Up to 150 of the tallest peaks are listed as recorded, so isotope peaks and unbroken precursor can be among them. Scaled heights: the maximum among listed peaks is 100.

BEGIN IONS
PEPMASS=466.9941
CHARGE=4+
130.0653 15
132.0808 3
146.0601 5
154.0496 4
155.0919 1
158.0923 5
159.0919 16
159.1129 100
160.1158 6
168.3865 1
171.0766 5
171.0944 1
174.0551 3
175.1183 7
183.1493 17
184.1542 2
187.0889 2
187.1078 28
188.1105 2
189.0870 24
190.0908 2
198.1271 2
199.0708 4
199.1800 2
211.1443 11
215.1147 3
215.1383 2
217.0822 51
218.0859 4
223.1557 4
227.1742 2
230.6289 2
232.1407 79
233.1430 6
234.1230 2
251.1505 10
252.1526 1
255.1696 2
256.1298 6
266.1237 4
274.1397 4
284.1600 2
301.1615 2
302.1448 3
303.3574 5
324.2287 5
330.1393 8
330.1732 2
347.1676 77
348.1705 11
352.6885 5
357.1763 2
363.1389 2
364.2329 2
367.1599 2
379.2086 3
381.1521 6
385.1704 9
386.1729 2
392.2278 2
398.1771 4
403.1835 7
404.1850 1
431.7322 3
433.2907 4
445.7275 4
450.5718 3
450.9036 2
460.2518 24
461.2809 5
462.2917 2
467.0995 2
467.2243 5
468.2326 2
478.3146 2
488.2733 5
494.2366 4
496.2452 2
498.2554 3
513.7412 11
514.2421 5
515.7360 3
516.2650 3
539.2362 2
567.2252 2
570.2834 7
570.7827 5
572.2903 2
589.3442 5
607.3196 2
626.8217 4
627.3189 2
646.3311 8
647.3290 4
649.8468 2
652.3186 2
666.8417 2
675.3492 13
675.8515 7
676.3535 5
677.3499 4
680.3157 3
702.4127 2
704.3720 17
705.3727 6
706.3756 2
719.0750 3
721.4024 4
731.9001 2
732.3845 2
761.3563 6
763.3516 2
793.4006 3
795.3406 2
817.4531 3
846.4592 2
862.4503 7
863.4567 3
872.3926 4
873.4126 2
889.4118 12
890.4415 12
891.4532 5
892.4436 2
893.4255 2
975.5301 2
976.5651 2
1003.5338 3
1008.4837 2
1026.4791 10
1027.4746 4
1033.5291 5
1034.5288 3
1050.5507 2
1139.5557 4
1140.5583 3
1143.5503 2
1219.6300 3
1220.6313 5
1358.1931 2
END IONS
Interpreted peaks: 175.1183: y1 | 232.1407: y2 | 347.1676: y3 | 460.2518: y4 | 230.6289: y4²⁺ | 646.3311: y5 | 761.3563: y6 | 889.4118: y7 | 1026.4791: y8 | 513.7412: y8²⁺ | 1139.5557: y9 | 570.2834: y9²⁺ | 626.8217: y10²⁺ | 675.3492: y11²⁺ | 450.5718: y11³⁺ | 731.9001: y12²⁺ | 488.2733: y12³⁺ | 187.1078: b2 | 274.1397: b3 | 403.1835: b4 | 516.2650: b5 | 1219.6300: b11 | 158.0923: y1-NH3 | 215.1147: y2-NH3 | 330.1393: y3-NH3 | 872.3926: y7-NH3 | 666.8417: y11-NH3²⁺ | 256.1298: b3-H2O | 385.1704: b4-H2O | 498.2554: b5-H2O | 159.1129: a2 | 183.1493: int LP-CO | 189.0870: int SE-CO | 199.0708: int SE-H2O | 199.1800: int IL-CO | 211.1443: int LP | 217.0822: int SE | 223.1557: int LH-CO | 227.1742: int IL | 251.1505: int LH | 266.1237: int HQ | 324.2287: int LPI | 364.2329: int ILH | 379.2086: int LHQ | 381.1521: int HQD | 461.2809: int PILH | 494.2366: int LHQD | 567.2252: int HQDW | 589.3442: int PILHQ | 704.3720: int PILHQD | 159.0919: Imm-W | 160.1158: a2 isotope | 184.1542: int LP-CO isotope | 188.1105: b2 isotope | 190.0908: int SE-CO isotope | 218.0859: int SE isotope | 233.1430: y2 isotope | 252.1526: int LH isotope | 348.1705: y3 isotope | 386.1729: b4-H2O isotope | 404.1850: b4 isotope | 450.9036: y11³⁺ isotope | 462.2917: int PILH isotope | 514.2421: y8²⁺ isotope | 570.7827: y9²⁺ isotope | 627.3189: y10²⁺ isotope | 647.3290: y5 isotope | 675.8515: y11²⁺ isotope | 676.3535: y11²⁺ 2nd isotope | 705.3727: int PILHQD isotope | 706.3756: int PILHQD 2nd isotope | 1027.4746: y8 isotope | 1140.5583: y9 isotope
Sequence: SVSELPILHQDWLN(+0.98)GR, very high
Calculated monoisotopic mass: 1863.9479 Da; Share of listed intensity explained: 78%; Precursor neutral mass: 1863.947 Da

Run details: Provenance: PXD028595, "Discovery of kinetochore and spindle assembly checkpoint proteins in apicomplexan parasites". In terms of species, the sample is from Plasmodium berghei anka. The study seeks kinetochore and spindle assembly checkpoint proteins in apicomplexan parasites, which lack most canonical kinetochore components. Tagged candidate proteins in Plasmodium berghei were immunoprecipitated and their interacting partners identified by LC-MS/MS, leading to nine new apicomplexan kinetochore proteins. Conditions of this sample: strain: ANKA; extract: immunoprecipitation (on-bead digest). Run on Q Exactive HF.